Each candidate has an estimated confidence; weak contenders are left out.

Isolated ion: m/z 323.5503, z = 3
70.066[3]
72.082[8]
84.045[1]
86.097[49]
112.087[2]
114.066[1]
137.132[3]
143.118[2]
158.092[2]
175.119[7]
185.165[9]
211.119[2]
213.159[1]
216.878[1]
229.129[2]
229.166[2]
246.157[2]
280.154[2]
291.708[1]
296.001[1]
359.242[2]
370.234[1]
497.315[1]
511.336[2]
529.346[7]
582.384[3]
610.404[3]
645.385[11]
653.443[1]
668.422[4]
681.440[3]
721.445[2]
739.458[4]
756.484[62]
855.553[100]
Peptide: IVARGLIAR
Confidence: 99%
Chemical formula: C43H81N15O10 | Calculated mass: 967.6291 Da | Mass error: -0.0 ppm | Matched intensity: 87% | Species: Homo sapiens | Order not shown by the fragments: A3-R4
What each peak is: 855.553 (y8+), 756.484 (y7+), 86.097 (L/I immonium), 185.165 (a2+), 72.082 (V immonium), 175.119 (y1+), 529.346 (y5+), 668.422 (y6-NH3+), 739.458 (y7-NH3+), 610.404 (b6+), 229.129 (y2-NH3+), 359.242 (y3+), 246.157 (y2+), 158.092 (y1-NH3+), 112.087 (R-NH3 immonium), 213.159 (b2+), 370.234 (y7-NH3++), 497.315 (b5+)

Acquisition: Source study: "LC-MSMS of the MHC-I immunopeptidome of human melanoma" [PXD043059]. The sample analysed here came from Homo sapiens. Sample conditions: extract: MHC class I immunoprecipitated peptides. Note that the peptides were measured with no protease digestion. Source instrument: orbitrap.